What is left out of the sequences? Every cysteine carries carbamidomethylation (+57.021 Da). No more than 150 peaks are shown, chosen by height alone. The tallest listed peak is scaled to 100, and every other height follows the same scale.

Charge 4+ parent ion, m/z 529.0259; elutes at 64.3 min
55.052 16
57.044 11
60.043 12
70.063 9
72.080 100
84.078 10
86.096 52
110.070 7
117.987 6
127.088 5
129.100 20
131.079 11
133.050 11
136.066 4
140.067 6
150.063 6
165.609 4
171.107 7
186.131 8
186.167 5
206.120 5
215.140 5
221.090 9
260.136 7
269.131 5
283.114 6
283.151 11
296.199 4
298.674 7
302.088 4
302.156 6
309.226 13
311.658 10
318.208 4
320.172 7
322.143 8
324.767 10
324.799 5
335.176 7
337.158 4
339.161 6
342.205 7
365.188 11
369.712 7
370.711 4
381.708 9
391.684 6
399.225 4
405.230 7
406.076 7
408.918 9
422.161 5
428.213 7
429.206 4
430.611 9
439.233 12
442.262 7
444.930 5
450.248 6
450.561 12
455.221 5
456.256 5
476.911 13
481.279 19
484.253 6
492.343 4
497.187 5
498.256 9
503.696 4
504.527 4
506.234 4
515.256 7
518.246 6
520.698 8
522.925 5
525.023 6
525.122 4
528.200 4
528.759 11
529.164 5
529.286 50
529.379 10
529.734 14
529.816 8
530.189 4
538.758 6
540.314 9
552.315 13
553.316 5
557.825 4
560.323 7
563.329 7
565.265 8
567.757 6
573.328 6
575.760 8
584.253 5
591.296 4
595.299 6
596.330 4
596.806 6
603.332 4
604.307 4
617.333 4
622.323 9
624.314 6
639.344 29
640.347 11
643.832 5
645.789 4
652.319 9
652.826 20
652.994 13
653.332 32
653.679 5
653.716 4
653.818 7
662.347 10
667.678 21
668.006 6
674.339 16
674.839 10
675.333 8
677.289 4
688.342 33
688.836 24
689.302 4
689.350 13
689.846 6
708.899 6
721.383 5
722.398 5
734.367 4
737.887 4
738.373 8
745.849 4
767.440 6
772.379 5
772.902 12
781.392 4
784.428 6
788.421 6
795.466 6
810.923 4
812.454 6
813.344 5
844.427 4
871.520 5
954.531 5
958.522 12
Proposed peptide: LGAAHLGLGHFDDAVSAYK[Carbamyl]K
Probability: 30%
Other candidates: LGAAHLGLGHFDDAVSAYKK[Carbamyl], 10%
The site of the modification is ambiguous.
Measured neutral mass: 2112.074 Da
Fragment matches (first sequence): 318.208 y2, 481.279 y3, 552.315 y4, 639.344 y5, 320.172 y5²⁺, 369.712 y6²⁺, 405.230 y7²⁺, 450.248 b5, 563.329 b6, 595.299 b12²⁺, 652.826 b13²⁺, 688.342 b14²⁺, 737.887 b15²⁺, 781.392 b16²⁺, 622.323 y5-NH3, 311.658 y5-NH3²⁺, 721.383 y6-NH3, 653.818 y11-NH3²⁺, 738.373 y13-H2O²⁺, 772.379 b16-H2O²⁺, 72.080 immonium V, 86.096 immonium L/I, 110.070 immonium H, 553.316 y4+i, 640.347 y5+i, 653.332 b13²⁺+i

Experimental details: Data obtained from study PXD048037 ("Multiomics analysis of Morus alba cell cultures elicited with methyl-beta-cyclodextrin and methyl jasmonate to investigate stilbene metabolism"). Organism(s): Morus alba. Experimental condition: material: suspension culture cells; extract: total protein, phenol extraction, tryptic digest. Digestion protease: trypsin. Fragmentation by CID; spectra measured on 6550 iFunnel Q-TOF LC/MS.